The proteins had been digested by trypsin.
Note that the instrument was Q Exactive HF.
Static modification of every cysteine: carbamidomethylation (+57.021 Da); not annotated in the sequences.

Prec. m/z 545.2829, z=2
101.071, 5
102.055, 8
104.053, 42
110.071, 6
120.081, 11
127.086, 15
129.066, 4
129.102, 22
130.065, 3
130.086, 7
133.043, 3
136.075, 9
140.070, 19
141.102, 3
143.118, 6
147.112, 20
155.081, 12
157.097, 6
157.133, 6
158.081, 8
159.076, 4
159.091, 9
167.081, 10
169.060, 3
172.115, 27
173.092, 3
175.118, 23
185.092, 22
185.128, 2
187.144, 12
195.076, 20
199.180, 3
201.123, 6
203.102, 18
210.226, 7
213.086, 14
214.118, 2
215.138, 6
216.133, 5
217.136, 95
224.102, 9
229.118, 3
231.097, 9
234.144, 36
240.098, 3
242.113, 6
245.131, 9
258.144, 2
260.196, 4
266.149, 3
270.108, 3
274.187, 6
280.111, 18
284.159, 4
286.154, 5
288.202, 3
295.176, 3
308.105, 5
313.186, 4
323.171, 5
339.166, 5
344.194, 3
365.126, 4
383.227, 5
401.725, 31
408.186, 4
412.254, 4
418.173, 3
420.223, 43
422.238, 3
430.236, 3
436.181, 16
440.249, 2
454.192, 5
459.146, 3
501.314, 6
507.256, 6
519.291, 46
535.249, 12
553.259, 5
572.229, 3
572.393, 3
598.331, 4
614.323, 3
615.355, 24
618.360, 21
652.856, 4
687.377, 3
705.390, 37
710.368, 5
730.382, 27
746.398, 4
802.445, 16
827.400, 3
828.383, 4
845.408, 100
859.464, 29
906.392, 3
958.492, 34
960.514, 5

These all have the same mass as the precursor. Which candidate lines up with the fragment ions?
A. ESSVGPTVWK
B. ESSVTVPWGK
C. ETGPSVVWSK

C: ETGPSVVWSK. For the b and y ions, the match counts are 4 for A, 4 for B and 12 for C.

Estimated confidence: 0.99
Peak annotations:
102.055	a1+
129.102	y1-H2O+
130.086	y1-NH3+
147.112	y1+
159.091	immonium W
203.102	a2+
213.086	b2-H2O+
216.133	y2-H2O+
224.102	int GPS-H2O
231.097	b2+
234.144	y2+
242.113	int GPS
266.149	int PSV-H2O
270.108	b3-H2O+
284.159	int PSV
344.194	y6-H2O++
383.227	int PSVV
401.725	y7++
420.223	y3+
430.236	y8++
454.192	b5-H2O+
519.291	y4+
553.259	b6-H2O+
618.360	y5+
687.377	y6-H2O+
705.390	y6+
802.445	y7+
859.464	y8+
960.514	y9+